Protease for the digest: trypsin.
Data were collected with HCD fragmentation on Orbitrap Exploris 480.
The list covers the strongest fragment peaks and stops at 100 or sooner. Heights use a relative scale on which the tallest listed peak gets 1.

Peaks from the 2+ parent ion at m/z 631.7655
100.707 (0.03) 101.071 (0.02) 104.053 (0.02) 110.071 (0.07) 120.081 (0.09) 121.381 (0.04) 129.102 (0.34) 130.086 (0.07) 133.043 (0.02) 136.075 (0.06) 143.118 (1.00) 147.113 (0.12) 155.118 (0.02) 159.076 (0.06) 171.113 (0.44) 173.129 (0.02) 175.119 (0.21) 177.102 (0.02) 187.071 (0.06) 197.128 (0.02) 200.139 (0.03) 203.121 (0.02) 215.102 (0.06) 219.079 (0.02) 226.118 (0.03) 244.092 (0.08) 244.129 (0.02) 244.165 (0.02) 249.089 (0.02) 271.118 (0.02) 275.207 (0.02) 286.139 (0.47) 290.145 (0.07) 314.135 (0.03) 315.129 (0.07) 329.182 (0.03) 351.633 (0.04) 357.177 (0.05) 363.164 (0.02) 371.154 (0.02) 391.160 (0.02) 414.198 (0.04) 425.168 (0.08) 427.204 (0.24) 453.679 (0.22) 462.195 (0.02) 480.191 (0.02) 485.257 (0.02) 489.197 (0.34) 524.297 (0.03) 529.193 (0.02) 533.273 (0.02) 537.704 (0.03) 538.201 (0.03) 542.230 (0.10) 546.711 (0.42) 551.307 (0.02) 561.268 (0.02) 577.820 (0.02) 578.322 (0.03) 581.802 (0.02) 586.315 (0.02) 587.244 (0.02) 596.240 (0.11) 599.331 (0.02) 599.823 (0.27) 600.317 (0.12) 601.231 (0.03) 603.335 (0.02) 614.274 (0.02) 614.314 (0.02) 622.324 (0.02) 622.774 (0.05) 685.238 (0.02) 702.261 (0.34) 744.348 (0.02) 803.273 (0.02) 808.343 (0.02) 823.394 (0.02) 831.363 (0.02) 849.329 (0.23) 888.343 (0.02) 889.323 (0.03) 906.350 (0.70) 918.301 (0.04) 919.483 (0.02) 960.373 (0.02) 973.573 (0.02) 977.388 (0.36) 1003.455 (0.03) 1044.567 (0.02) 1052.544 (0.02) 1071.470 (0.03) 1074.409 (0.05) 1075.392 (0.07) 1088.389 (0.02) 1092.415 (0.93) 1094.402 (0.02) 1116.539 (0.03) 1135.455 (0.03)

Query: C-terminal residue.
That is arginine (R).

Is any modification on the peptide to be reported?
Yes. To be listed: carbamidomethylation on C7.

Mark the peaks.
143.118	a2+
1092.415	y9+
906.350	y7+
286.139	b3+
171.113	b2+
546.711	y9++
977.388	y8+
702.261	y5+
489.197	y8++
427.204	y3+
849.329	y6+
453.679	y7++
175.119	y1+
596.240	y10++
542.230	y4+
120.081	Imm-F
244.092	int DAG
425.168	y6++
290.145	y2+
110.071	Imm-H
1075.392	y9-NH3+
187.071	int DA
215.102	int VD
159.076	int DA-CO
1074.409	y9-H2O+
357.177	b4+
351.633	y5++
414.198	b5+
329.182	a4+
538.201	y9-NH3++
537.704	y9-H2O++
889.323	y7-NH3+
685.238	y5-NH3+
888.343	y7-H2O+
533.273	a6+
480.191	y8-H2O++
133.043	Imm-C(cam)
391.160	int DAGF
587.244	y10-H2O++
561.268	b6+

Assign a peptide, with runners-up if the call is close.
AVDAGFC[Carbamidomethyl]DHDR
Posterior probability: 0.99